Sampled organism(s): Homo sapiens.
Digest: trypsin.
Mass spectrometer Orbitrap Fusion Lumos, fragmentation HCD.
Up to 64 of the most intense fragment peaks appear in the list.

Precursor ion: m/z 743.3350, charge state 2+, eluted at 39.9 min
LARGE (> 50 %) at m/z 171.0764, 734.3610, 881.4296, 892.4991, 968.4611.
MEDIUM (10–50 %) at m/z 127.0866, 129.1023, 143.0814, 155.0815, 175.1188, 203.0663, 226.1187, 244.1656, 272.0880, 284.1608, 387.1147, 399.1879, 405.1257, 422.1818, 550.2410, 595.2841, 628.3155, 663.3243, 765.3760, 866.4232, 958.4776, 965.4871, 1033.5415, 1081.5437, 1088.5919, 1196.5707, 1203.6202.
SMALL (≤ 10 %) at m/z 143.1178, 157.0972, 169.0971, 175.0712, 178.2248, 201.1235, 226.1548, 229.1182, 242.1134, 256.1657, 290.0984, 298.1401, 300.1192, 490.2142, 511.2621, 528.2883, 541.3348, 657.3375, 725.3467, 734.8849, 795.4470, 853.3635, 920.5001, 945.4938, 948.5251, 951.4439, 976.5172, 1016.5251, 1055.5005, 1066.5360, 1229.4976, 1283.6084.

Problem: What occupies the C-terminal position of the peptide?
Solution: R = arginine.

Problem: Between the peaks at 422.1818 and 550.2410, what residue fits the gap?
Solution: Spacing 128.0592 -> glutamine (Q), residue mass 128.0586.

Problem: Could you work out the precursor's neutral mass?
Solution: Computed: 1484.655 Da. Method: (m/z − 1.00728) × 2.

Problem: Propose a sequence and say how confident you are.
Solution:
- DSSDLSFAIQC(cam)SR	0.99

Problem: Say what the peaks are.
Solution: 175.0712 [a2], 175.1188 [y1], 203.0663 [b2], 272.0880 [b3-H2O], 290.0984 [b3], 387.1147 [b4-H2O], 405.1257 [b4], 422.1818 [y3], 550.2410 [y4], 663.3243 [y5], 734.3610 [y6], 881.4296 [y7], 951.4439 [y8-NH3], 968.4611 [y8], 1081.5437 [y9], 1196.5707 [y10], 1283.6084 [y11]

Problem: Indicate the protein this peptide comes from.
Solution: Protein TFG (TFG, Q92734), residues 70 to 82.

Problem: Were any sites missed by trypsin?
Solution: Zero missed sites.

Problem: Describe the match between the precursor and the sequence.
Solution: m/z calculated: 743.3356. Resulting error: -0.7 ppm.

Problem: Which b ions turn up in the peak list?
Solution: b2, b3 and b4.